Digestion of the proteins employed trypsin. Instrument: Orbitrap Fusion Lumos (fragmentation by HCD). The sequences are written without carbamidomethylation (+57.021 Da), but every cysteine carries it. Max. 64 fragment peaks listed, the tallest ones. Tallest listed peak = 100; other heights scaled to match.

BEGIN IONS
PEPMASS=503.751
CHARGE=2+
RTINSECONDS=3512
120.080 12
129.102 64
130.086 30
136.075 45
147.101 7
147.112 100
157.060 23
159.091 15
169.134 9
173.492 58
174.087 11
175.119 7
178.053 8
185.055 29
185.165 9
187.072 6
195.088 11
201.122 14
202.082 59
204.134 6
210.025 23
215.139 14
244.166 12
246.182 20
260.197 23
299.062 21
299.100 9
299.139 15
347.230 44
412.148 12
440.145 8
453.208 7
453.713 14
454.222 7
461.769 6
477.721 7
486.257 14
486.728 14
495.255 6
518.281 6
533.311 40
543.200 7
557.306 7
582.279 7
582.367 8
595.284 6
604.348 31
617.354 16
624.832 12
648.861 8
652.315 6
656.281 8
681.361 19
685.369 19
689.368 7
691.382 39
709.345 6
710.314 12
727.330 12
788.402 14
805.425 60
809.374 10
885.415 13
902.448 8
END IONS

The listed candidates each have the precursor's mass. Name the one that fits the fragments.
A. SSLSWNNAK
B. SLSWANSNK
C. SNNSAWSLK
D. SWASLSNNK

C: SNNSAWSLK. Matched b and y ions stand at 1 for A, 2 for B, 8 for C and 1 for D.

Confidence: 0.99
Fragment assignments:
ion	m/z
y1-H2O	129.102
y1-NH3	130.086
y1	147.112
W immonium	159.091
a2	174.087
b2-NH3	185.055
internal-SL	201.122
b2	202.082
y2	260.197
b3-NH3	299.100
y3	347.230
y4	533.311
y5	604.348
y6	691.382
y7-NH3	788.402
y7	805.425
y8-NH3	902.448